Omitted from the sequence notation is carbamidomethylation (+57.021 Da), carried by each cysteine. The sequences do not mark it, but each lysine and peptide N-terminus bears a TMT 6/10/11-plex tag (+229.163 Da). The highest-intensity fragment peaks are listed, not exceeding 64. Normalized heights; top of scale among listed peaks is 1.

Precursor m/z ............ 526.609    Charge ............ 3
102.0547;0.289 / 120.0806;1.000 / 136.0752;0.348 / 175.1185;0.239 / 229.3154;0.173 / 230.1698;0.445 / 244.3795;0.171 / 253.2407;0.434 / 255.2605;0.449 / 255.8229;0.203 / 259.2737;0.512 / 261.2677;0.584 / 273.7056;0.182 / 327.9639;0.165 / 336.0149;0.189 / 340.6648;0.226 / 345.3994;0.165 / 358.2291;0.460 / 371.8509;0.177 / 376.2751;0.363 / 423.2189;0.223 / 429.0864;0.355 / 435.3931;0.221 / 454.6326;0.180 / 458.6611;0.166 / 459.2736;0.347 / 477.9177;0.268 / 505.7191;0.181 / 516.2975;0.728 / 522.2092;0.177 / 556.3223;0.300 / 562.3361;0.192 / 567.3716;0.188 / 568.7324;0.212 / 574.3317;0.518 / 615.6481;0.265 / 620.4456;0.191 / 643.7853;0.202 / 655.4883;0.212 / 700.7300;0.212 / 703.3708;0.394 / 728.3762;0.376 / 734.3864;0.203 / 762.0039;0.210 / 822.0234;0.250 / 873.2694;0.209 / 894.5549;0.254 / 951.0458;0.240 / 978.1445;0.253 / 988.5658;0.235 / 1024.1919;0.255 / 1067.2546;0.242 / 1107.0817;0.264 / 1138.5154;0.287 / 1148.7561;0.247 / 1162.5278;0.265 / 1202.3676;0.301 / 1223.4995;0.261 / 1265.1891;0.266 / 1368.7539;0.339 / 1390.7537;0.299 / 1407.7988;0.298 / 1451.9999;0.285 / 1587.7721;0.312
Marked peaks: y1 +R = 175.12, y5 = 574.33, y6 +E = 703.37, b1 +Q = 358.23, b2 +T = 459.27, b3 +G = 516.30, b5 +PD = 728.38, y5-H2O = 556.32, imm. E = 102.05, imm. F = 120.08, cleaved tag = 230.17
Leading candidate: QTGPDFESVNVR [0.99]
Theoretical neutral mass: 1576.8048 Da
Intensity explained: 27%
From protein: Uncharacterized protein (MGAL_10B036217, A0A8B6EYQ6)
Residues: 100-111
Species: Mytilus galloprovincialis
Measured neutral mass: 1576.805 Da

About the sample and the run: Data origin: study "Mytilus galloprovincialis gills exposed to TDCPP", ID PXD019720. Sample from Mytilus galloprovincialis. The sample: run type: fraction series; material: gills; mixed conditions: control, solvent control (acetone) and TDCPP 10 µg/L at 7 and 28 days; extract: high pH reversed-phase peptide fraction; fraction: fraction 2. The digestion used trypsin. Run on LTQ Orbitrap Elite.